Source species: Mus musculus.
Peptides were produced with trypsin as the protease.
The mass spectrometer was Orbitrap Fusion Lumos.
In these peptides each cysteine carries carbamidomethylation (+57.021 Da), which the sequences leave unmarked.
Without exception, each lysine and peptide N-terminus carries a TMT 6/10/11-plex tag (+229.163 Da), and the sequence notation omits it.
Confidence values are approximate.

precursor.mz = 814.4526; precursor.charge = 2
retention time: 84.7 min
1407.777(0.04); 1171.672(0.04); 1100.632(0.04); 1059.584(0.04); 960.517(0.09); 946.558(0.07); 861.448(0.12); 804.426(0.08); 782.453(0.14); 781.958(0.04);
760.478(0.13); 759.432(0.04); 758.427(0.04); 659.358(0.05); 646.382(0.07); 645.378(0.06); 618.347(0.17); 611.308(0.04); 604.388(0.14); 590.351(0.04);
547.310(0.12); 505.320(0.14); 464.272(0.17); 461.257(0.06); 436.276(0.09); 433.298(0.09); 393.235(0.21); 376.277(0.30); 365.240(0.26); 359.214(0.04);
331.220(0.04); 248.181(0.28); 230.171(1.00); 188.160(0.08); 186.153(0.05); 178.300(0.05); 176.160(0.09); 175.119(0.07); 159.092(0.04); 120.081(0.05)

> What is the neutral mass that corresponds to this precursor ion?
1626.891 Da, which is the difference m/z − 1.00728 multiplied by 2.

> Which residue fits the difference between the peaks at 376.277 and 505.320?
Spacing 129.043 -> glutamate (E), residue mass 129.043.

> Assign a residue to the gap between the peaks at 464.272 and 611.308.
Subtraction gives 147.036, which matches the residue mass of methionine (M) with oxidation (147.035).

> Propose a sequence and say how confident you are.
YAM[Oxidation]AWGVVEK (0.99)

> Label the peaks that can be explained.
159.09 is imm W; 230.17 is cleaved tag; 365.24 is a1; 376.28 is y1; 393.24 is b1; 436.28 is a2; 464.27 is b2; 505.32 is y2; 547.31 is b3-CH4SO; 604.39 is y3; 611.31 is b3; 618.35 is b4-CH4SO; 760.48 is y5; 782.45 is precursor-CH4SO^2+; 804.43 is b5-CH4SO; 861.45 is b6-CH4SO; 946.56 is y6; 960.52 is b7-CH4SO; 1059.58 is b8-CH4SO; 1100.63 is y8-CH4SO; 1171.67 is y9-CH4SO

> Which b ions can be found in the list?
b1, b2 and b3.